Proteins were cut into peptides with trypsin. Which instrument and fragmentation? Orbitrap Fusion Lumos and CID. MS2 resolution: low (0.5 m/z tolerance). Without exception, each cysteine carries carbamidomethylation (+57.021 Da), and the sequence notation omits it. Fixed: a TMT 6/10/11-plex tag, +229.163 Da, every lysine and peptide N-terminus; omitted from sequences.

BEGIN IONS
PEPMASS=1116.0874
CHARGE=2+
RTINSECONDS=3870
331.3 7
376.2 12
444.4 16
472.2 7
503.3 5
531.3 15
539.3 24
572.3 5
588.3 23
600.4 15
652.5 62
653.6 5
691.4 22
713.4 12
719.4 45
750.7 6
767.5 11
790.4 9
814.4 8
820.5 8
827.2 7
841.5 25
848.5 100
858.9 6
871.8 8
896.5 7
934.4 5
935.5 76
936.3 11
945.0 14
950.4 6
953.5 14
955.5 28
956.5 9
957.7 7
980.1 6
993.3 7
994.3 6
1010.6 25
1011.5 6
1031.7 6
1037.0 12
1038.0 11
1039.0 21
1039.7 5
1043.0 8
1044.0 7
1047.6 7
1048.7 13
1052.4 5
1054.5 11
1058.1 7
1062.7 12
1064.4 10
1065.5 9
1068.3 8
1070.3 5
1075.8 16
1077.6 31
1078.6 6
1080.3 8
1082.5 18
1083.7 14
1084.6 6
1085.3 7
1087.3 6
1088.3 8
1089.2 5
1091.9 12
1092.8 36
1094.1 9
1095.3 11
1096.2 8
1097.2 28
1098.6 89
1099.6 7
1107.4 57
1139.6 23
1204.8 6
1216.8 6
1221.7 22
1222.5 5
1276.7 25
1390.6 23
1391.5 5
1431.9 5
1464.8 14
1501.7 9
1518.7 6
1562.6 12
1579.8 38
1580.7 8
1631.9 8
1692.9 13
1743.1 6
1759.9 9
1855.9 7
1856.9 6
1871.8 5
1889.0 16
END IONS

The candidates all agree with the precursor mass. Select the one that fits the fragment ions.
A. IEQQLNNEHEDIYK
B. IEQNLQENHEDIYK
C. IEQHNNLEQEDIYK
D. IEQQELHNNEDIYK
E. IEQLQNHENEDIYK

IEQLQNHENEDIYK, choice E. How many b and y ions match? 20 for A, 20 for B, 17 for C, 19 for D and 26 for E.

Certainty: high, 99%
Peak identities: 376.2 y1 | 444.4 a2 | 472.2 b2 | 539.3 y2 | 572.3 a3 | 600.4 b3 | 652.5 y3 | 653.6 y3+i | 713.4 b4 | 767.5 y4 | 790.4 b11(2+) | 841.5 b5 | 896.5 y5 | 945.0 y13(2+) | 955.5 b6 | 956.5 b6+i | 1010.6 y6 | 1011.5 y6+i | 1092.8 b7 | 1107.4 parent-H2O(2+) | 1139.6 y7 | 1221.7 b8 | 1276.7 y8 | 1390.6 y9 | 1391.5 y9+i | 1464.8 b10 | 1501.7 y10-NH3 | 1518.7 y10 | 1579.8 b11 | 1580.7 b11+i | 1631.9 y11 | 1692.9 b12 | 1759.9 y12 | 1855.9 b13 | 1856.9 b13+i | 1871.8 y13-NH3 | 1889.0 y13